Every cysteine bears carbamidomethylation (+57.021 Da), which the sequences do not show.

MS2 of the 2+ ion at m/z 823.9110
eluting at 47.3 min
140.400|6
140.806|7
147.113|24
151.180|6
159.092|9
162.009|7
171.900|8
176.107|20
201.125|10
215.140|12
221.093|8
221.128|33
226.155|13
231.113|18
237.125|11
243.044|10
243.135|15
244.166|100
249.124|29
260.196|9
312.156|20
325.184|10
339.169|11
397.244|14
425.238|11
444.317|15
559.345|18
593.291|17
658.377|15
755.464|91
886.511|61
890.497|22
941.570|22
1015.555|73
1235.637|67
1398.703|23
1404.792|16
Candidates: {"FTYGYEMPVDILAK": "99%"}
Precursor mass error: +0.8 ppm
Matched intensity: 58%
Bond coverage: 8 of 13
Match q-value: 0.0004
Neutral mass: 1645.807 Da
Order taken from the database: F1-T2, G4-Y5, P8-V9, I11-A13
Assigned peaks:
* 755.46 = y7
* 1015.56 = y9
* 1235.64 = y11
* 886.51 = y8
* 221.13 = a2
* 249.12 = b2
* 147.11 = y1
* 1398.70 = y12
* 312.16 = int. PVD
* 231.11 = b2-18
* 559.35 = y5
* 444.32 = y4
* 425.24 = int. PVDI
* 201.13 = y2-17
* 221.09 = int. YG
Probable second peptide in the scan: MPLNHLALVSVLDPK/2 at m/z 823.97, with y2 244.17, b5 593.29, y6 658.38, b8 890.50, y9 941.57

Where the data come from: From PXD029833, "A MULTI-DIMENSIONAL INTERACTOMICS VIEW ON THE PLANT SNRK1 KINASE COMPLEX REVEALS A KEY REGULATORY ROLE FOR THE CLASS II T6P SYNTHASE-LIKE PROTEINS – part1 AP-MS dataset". Origin (species): Arabidopsis thaliana. Digestion was done with trypsin.